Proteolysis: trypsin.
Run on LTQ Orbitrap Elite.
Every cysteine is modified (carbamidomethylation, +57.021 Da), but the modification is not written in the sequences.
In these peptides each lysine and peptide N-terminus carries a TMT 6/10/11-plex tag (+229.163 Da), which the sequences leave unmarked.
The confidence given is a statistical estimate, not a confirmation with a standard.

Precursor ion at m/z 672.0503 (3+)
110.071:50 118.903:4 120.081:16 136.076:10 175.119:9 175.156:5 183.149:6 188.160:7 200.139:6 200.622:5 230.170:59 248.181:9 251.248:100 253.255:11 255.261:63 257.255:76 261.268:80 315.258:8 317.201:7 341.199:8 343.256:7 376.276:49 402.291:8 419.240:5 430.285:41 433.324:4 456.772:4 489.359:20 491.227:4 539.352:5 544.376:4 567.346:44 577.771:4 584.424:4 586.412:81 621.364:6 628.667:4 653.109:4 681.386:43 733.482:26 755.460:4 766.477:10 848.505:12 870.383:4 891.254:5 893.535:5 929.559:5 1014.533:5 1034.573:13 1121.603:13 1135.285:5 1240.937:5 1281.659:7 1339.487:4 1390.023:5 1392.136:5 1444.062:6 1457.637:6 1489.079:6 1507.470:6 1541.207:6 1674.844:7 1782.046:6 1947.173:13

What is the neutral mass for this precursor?
2013.129 Da, where the mass equals 3 times (m/z − 1.00728).

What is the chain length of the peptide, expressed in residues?
Its length is 14 residues.

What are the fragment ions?
376.28 [y1 +K] | 489.36 [y2 +L] | 586.41 [y3 +P] | 733.48 [y4 +F] | 848.51 [y5 +D] | 1034.57 [y7 +GE] | 1121.60 [y8 +S] | 317.20 [b1 +S] | 430.29 [b2 +L] | 567.35 [b3 +H] | 681.39 [b4 +N] | 341.20 [b4++] | 893.54 [b6 +IV] | 1281.66 [b10] | 402.29 [a2] | 539.35 [a3] | 110.07 [imm. H] | 120.08 [imm. F] | 230.17 [cleaved tag]

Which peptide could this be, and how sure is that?
SLHNIVSGEDFPLK
Probability correct: 99%

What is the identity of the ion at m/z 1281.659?
Peak m/z 1281.659 -> b10: the first 10 residues (SLHNIVSGED), charge 1+.

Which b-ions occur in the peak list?
b1, b2, b3, b4, b6 and b10.

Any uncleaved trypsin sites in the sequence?
No missed sites.

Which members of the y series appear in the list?
y1, y2, y3, y4, y5, y7 and y8.